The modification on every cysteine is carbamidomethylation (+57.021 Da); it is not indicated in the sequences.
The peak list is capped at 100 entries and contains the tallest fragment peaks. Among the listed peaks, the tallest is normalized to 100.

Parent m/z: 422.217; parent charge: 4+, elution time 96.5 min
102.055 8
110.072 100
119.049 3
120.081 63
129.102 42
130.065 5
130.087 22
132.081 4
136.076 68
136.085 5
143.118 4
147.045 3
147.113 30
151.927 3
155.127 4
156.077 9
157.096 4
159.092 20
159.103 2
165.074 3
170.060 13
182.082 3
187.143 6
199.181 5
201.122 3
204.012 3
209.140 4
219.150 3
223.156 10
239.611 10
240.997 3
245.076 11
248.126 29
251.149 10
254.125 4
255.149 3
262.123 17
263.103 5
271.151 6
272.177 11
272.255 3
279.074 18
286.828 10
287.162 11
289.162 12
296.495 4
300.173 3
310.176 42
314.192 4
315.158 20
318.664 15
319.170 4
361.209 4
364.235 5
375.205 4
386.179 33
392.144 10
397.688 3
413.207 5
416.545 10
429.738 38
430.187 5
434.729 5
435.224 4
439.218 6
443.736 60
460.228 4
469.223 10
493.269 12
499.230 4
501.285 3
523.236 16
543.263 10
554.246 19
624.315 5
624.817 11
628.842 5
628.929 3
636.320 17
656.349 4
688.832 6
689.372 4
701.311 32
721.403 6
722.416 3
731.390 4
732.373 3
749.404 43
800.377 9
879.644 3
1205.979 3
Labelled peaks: 110.072 is immonium H; 136.076 is immonium Y; 120.081 is immonium F; 443.736 is b7++; 749.404 is b6+; 129.102 is y1-H2O+; 310.176 is y2+; 386.179 is b3+; 701.311 is y5+; 147.113 is y1+; 130.087 is y1-NH3+; 554.246 is y4+; 262.123 is b4++; 636.320 is b5+; 523.236 is b4+; 318.664 is b5++; 493.269 is b8++; 245.076 is int(DE); 251.149 is int(HL); 469.223 is y7++; 223.156 is int(HL-CO); 392.144 is int(FDE); 416.545 is b10+++; 800.377 is y6+; 102.055 is immonium E; 439.218 is y3+; 271.151 is b2+; 688.832 is b11++; 263.103 is int(FD); 364.235 is int(HLL); 434.729 is b7-H2O++; 624.315 is b10++; 435.224 is b7-NH3++; 254.125 is b2-NH3+; 731.390 is b6-H2O+; 499.230 is int(HVFD); 375.205 is b6++; 732.373 is b6-NH3+
Best match: NRN(+0.98)HLLHVFDEYK (0.95)
Calculated mass: 1684.8322 Da | Protein: Annexin A4 (ANXA4, P09525) | Position in protein: 201-213 | Measured neutral mass: 1684.839 Da | Residues the ladder does not order: N1-R2

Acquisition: The sample was sourced from Homo sapiens. The sample: material: formalin-fixed paraffin-embedded tumor tissue; clinical group: diffuse large B-cell lymphoma; mixed: patient tumor and super-SILAC cell line standard; extract: tryptic peptides, strong anion exchange fractionation. Peptides were generated by digestion with trypsin. The fragments were produced by HCD.